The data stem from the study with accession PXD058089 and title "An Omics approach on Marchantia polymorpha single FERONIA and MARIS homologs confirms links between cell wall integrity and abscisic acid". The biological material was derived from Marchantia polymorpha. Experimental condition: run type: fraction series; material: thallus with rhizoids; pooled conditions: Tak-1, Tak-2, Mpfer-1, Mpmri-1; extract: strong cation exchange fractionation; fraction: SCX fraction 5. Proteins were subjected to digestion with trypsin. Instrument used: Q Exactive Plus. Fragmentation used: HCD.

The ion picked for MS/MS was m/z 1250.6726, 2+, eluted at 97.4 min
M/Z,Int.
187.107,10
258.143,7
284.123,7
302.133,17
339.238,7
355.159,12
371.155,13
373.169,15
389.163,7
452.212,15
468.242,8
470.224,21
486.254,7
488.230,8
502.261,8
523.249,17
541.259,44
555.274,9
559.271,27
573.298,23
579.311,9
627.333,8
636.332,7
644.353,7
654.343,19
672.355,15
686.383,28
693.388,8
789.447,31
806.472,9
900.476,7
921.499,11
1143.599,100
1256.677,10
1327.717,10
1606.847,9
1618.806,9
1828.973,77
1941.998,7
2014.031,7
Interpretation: SVDSVALPIYQAIPEQPLKLDGF
Reliability: near certain, 99%
Modifications: none; Chemical formula: C116H182N26O35; Monoisotopic mass: 2499.3261 Da; Precursor mass error: +1.8 ppm; Share of listed intensity explained: 85%; Backbone bonds with an ion: 11 of 22; Precursor neutral mass: 2499.331 Da; Order not fixed by the main ion series: S1-V2, P8-Q11, P14-Q16, P17-L18, K19-F23
Interpreted peaks: 579.311 is y_5, 789.447 is y_7, 1143.599 is y_10, 1256.677 is y_11, 1327.717 is y_12, 1828.973 is y_16, 187.107 is b_2, 302.133 is b_3, 389.163 is b_4, 488.230 is b_5, 559.271 is b_6, 672.355 is b_7, 900.476 is y_8-NH3, 284.123 is b_3-H2O, 371.155 is b_4-H2O, 470.224 is b_5-H2O, 541.259 is b_6-H2O, 654.343 is b_7-H2O, 644.353 is a_7, 258.143 is internal SVA, 339.238 is internal PLK, 355.159 is internal PEQ, 373.169 is internal DSVA, 452.212 is internal PEQP, 468.242 is internal IPEQ, 502.261 is internal PIYQ, 573.298 is internal PIYQA, 686.383 is internal PIYQAI, 693.388 is internal PEQPLK